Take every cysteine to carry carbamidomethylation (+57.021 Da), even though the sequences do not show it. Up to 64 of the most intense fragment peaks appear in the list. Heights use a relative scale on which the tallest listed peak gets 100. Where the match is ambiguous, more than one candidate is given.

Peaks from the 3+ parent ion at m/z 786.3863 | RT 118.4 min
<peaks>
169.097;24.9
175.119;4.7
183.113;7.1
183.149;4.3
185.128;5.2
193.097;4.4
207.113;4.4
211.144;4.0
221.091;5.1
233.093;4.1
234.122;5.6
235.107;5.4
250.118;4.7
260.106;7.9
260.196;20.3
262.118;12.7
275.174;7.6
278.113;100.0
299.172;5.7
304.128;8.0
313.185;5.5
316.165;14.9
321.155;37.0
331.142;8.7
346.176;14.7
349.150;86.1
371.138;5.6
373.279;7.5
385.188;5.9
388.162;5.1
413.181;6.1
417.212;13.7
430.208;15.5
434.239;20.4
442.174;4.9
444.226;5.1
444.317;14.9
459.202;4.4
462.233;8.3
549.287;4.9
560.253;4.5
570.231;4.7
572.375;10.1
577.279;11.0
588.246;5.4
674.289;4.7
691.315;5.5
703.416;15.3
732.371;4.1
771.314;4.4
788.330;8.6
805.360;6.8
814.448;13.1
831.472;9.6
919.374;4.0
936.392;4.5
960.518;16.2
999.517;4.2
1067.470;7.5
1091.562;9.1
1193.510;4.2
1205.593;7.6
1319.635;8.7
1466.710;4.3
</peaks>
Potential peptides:
#1 GGYAIPAFNFNNMEQMQAIIK (confidence 0.99)
Modified residues: none
Mass error: +1.1 ppm
Explained intensity: 77%
Cleavages seen: 14 of 20
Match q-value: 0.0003
Residues whose order the peaks leave open: G1-Y3, P6-N9, I20-K21
Ion assignments: 260.196 y_2 +IK; 373.279 y_3 +I; 444.317 y_4 +A; 572.375 y_5 +Q; 703.416 y_6 +M; 831.472 y_7 +Q; 960.518 y_8 +E; 1091.562 y_9 +M; 1205.593 y_10 +N; 1319.635 y_11 +N; 1466.710 y_12 +F; 278.113 b_3 +GGY; 349.150 b_4 +A; 462.233 b_5 +I; 814.448 y_7-17; 331.142 b_4-18; 444.226 b_5-18; 250.118 a_3; 321.155 a_4; 434.239 a_5; 169.097 int PA; 183.149 int IP-28; 185.128 int AI; 193.097 int GY-28; 207.113 int YA-28; 211.144 int IP; 221.091 int GY; 234.122 int FN-28; 235.107 int YA; 260.106 int QM; 262.118 int FN; 313.185 int QAI; 316.165 int PAF; 388.162 int QMQ; 430.208 int PAFN; 459.202 int QMQA; 577.279 int PAFNF; 691.315 int PAFNFN

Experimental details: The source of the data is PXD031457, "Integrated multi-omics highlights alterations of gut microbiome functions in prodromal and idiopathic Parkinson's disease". Enzyme used for proteolysis: trypsin. Which instrument? Q Exactive HF.